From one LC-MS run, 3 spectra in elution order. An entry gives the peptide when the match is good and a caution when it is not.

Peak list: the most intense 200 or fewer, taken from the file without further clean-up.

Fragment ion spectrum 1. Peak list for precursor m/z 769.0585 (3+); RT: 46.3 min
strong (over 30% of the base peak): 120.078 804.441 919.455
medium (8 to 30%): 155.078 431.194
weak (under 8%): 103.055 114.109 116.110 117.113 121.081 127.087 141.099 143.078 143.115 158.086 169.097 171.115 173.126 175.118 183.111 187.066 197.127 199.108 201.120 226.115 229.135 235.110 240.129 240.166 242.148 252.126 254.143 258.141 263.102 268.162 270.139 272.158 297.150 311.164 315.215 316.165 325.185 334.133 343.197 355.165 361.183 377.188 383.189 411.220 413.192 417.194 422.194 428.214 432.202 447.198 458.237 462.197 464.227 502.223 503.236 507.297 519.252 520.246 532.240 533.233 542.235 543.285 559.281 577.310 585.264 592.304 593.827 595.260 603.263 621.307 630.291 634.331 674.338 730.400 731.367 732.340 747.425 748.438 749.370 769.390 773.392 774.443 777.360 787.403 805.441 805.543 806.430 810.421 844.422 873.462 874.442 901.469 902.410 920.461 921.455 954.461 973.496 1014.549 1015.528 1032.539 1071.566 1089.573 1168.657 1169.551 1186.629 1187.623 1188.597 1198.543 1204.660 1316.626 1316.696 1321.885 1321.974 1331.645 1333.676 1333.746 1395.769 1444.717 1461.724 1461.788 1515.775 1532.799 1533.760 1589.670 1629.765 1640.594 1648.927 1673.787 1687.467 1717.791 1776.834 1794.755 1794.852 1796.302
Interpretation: [iTRAQ4plex]-QQGDGIVRTSEEGAC[Methylthio]K[iTRAQ4plex]HR
Confidence: 0.60
Explained peaks: 175.12 is y1; 732.34 is y11²⁺; 630.29 is b5; 1186.63 is b10; 593.83 is b10²⁺; 1444.72 is b12; 595.26 is y9-NH3²⁺; 114.11 is reporter ion; 116.11 is reporter ion; 117.11 is reporter ion; 1187.62 is b10 isotope

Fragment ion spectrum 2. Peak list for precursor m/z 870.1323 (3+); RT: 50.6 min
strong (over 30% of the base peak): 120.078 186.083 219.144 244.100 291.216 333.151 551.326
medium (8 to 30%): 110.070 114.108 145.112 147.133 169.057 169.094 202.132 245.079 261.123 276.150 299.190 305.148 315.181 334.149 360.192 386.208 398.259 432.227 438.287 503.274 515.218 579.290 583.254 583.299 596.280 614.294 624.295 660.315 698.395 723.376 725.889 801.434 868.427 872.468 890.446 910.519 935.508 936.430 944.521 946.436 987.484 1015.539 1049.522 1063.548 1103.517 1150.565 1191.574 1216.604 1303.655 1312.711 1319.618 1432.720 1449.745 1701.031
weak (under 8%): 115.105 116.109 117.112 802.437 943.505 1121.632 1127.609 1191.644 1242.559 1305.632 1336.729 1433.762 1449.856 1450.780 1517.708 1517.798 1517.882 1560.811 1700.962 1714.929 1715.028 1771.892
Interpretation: [iTRAQ4plex]-MVAGALANLC[Methylthio]GNEK[iTRAQ4plex]LHTM[Oxidation]LK[iTRAQ4plex]
Confidence: 0.30
Explained peaks: 291.22 is y1; 551.33 is y3; 276.15 is b1; 503.27 is b4; 872.47 is b8; 1191.57 is b11; 1305.63 is b12; 1150.57 is b19-H2O²⁺; 110.07 is Imm-H; 114.11 is reporter ion; 115.11 is reporter ion; 116.11 is reporter ion; 117.11 is reporter ion

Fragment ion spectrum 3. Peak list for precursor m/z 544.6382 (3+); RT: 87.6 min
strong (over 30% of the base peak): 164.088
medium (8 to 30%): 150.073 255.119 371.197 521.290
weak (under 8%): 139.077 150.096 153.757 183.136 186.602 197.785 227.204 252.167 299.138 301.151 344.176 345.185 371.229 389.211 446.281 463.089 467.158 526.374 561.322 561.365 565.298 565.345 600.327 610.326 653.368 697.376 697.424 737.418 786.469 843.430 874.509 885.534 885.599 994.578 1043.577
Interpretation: no confident match

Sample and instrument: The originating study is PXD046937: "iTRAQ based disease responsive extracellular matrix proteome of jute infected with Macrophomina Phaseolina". Species sampled: Corchorus olitorius. Recorded for this sample: run type: fraction series; material: seedling extracellular matrix; extract: CaCl2-extracted cell wall proteins; itraq mix: uninfected control (114), Macrophomina phaseolina infected 24 h (115), 48 h (116), 96 h (117); fraction: SCX fraction 3. Proteins were subjected to digestion with trypsin. Analysis was carried out on TripleTOF 6600.